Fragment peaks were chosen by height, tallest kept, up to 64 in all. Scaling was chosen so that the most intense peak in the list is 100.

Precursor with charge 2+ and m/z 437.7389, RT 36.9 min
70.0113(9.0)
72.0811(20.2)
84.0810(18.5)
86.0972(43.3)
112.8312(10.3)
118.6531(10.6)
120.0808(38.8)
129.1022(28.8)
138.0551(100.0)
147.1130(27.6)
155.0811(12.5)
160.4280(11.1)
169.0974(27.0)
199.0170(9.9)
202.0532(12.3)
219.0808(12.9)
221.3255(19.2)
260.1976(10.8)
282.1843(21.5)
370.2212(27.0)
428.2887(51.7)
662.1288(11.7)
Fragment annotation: 72.08 -> imm V; 84.08 -> imm K-NH3; 86.10 -> imm L/I; 129.10 -> y(1)-H2O; 147.11 -> y(1); 155.08 -> b(2)-CH4SO; 219.08 -> b(2); 260.20 -> y(2); 428.29 -> y(4)
Top candidate: AM[+15.9949]EVPAIK, 99%
Chemical formula: C38H67N9O12S
Intensity explained: 42%
Backbone bonds with an ion: 4 of 7
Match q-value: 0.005
Protein: Phosphoglucosamine mutase (glmM, Q04JI8)
Residues: 386-393
Measured neutral mass: 873.463 Da
Order taken from the database: A1-M2, E3-V4, P5-A6

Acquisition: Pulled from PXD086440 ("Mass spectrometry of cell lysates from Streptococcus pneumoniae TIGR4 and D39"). Organisms in this study: Streptococcus pneumoniae TIGR4 and Streptococcus pneumoniae D39. Cell lysates of Streptococcus pneumoniae strains TIGR4, a TIGR4 prp deletion mutant and D39 were fractionated by size-exclusion chromatography to identify an unknown protease. Protein bands from SDS-PAGE of the collected fractions were excised and identified by LC-MS/MS. Filtered lysates separated on Superdex 75 SEC; fractions 4-5 concentrated (10 kDa cutoff), run on 12% SDS-PAGE, Coomassie-stained bands excised and trypsin-digested; LC-MS/MS on Q Exactive HF. The sample: strain: D39; genotype: wild type; material: cell lysate; extract: size-exclusion fractions 4-5, >10 kDa, SDS-PAGE band. The peptides come from proteins digested with trypsin. Instrument used: Q Exactive HF.